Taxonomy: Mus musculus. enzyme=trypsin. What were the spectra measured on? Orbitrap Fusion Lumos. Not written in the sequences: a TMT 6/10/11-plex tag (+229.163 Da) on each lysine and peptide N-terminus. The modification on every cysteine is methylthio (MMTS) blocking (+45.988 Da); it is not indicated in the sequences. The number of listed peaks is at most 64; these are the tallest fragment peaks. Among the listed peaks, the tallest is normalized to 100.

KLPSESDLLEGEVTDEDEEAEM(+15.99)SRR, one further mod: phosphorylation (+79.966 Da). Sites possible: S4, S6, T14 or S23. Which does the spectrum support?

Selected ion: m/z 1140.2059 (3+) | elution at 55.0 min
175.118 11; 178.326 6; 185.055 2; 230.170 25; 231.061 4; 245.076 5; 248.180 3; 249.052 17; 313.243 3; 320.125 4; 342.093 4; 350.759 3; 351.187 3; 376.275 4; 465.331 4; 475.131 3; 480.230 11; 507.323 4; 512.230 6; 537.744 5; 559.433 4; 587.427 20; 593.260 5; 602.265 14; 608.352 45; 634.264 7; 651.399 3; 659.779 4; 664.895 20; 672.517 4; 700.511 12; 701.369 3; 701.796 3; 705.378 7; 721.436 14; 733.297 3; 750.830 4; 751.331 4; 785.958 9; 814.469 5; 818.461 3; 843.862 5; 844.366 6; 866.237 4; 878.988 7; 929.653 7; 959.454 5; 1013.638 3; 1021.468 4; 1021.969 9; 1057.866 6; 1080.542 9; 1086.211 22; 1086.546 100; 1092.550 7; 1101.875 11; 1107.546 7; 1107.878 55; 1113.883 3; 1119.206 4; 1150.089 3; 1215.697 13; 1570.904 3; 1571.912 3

The modification is assigned to T14: KLPSESDLLEGEVT(+79.97)DEDEEAEM(+15.99)SRR. On the basis of b7(2+) at 608.352, b8(2+) at 664.895 and b9(2+) at 721.436, the site that fits is T14, not S6. A fit to y8(2+) at 512.230 and y10(2+) at 634.264 is obtained with T14 and not with S23. Localization to T14 is in line with b7(2+) at 608.352, b8(2+) at 664.895 and b9(2+) at 721.436; localization to S4 is not.

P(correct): 95%
Peak identities:
175.12,y1
512.23,y8(2+)
634.26,y10(2+)
587.43,b1
700.51,b2
350.76,b2(2+)
1013.64,b5
507.32,b5(2+)
1215.70,b7
608.35,b7(2+)
664.90,b8(2+)
721.44,b9(2+)
1570.90,b10
785.96,b10(2+)
814.47,b11(2+)
878.99,b12(2+)
701.37,y6-CH4SO
959.45,y8-CH4SO
480.23,y8-CH4SO(2+)
602.27,y10-CH4SO(2+)
733.30,y12-H3PO4(2+)
559.43,a1
672.52,a2
1107.55,parent-H3PO4(3+)
230.17,intact tag
1571.91,b10+i